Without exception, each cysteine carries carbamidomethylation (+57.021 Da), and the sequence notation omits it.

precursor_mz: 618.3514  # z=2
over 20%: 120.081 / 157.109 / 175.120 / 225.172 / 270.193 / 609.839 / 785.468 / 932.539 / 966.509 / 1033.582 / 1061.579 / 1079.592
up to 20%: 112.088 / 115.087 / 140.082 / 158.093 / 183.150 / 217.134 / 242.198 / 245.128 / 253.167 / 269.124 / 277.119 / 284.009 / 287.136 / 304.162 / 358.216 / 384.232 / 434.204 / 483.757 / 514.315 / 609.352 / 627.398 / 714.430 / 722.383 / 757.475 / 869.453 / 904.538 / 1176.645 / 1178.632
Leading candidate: RLPFLSAFER
Confidence in the match: 99%
PTMs: none
Elemental formula: C58H90N16O14
Error: +4.9 ppm
Explained intensity: 87%
Bonds covered: 9 of 9
Protein: E3 SUMO-protein ligase ZBED1 (ZBED1, O96006)
Residues: 481-490
Precursor neutral mass: 1234.688 Da
Stretches of unproven order: none
Assigned peaks:
112.09 imm(R-NH3)
120.08 imm(F)
157.11 y1-H2O+
158.09 y1-NH3+
175.12 y1+
217.13 PF-CO internal
242.20 a2+
245.13 PF internal
253.17 b2-NH3+
270.19 b2+
277.12 FE internal
287.14 y2-NH3+
304.16 y2+
358.22 LPF internal
384.23 b7-H2O++
434.20 y3-NH3+
483.76 y8++
514.32 b4+
609.84 precursor-NH3++
627.40 b5+
714.43 b6+
722.38 y6+
757.48 a7+
785.47 b7+
869.45 y7+
904.54 a8+
932.54 b8+
966.51 y8+
1033.58 a9+
1061.58 b9+
1079.59 y9+

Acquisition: The sample was taken from Homo sapiens. The protease used was trypsin. The method of fragmentation was HCD.